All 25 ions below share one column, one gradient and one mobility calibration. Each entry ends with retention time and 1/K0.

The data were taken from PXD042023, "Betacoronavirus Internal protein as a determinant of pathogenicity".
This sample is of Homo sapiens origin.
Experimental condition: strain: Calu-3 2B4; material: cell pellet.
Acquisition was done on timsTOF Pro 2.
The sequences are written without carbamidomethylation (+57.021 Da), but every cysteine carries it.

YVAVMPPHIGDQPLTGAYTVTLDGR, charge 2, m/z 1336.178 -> 1/K0 1.369, RT 44.7 min
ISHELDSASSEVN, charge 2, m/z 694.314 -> 1/K0 0.930, RT 19.7 min
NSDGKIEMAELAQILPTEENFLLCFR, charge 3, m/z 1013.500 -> 1/K0 1.043, RT 55.8 min
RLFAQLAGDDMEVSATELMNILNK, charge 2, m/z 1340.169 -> 1/K0 1.395, RT 53.8 min
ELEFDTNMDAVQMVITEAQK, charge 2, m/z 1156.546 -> 1/K0 1.276, RT 51.3 min
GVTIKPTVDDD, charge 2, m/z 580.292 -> 1/K0 0.852, RT 23.2 min
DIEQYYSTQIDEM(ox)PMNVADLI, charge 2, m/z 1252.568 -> 1/K0 1.291, RT 55.8 min
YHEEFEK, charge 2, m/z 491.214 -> 1/K0 0.818, RT 10.0 min
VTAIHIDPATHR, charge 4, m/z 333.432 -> 1/K0 0.708, RT 17.4 min
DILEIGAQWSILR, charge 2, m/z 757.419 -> 1/K0 1.042, RT 52.6 min
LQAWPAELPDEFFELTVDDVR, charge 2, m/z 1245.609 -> 1/K0 1.311, RT 56.9 min
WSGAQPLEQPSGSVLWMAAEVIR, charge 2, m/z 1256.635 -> 1/K0 1.327, RT 54.1 min
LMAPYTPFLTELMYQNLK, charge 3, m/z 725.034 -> 1/K0 0.897, RT 55.2 min
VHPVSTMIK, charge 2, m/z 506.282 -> 1/K0 0.855, RT 15.5 min
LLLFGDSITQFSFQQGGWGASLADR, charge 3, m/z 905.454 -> 1/K0 0.994, RT 55.0 min
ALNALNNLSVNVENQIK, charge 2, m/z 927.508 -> 1/K0 1.137, RT 42.3 min
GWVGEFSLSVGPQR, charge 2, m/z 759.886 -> 1/K0 1.004, RT 43.6 min
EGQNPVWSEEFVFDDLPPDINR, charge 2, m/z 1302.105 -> 1/K0 1.325, RT 51.8 min
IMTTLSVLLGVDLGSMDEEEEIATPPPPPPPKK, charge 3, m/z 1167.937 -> 1/K0 1.274, RT 53.5 min
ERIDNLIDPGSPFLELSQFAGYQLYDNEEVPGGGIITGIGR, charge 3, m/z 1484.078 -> 1/K0 1.302, RT 56.7 min
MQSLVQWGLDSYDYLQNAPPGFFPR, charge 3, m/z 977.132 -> 1/K0 1.037, RT 55.4 min
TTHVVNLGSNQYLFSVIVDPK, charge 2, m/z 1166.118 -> 1/K0 1.304, RT 46.0 min
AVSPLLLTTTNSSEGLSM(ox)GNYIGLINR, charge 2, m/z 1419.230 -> 1/K0 1.432, RT 49.6 min
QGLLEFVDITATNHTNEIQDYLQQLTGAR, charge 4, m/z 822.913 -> 1/K0 1.018, RT 55.2 min
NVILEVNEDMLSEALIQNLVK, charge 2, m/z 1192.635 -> 1/K0 1.300, RT 56.3 min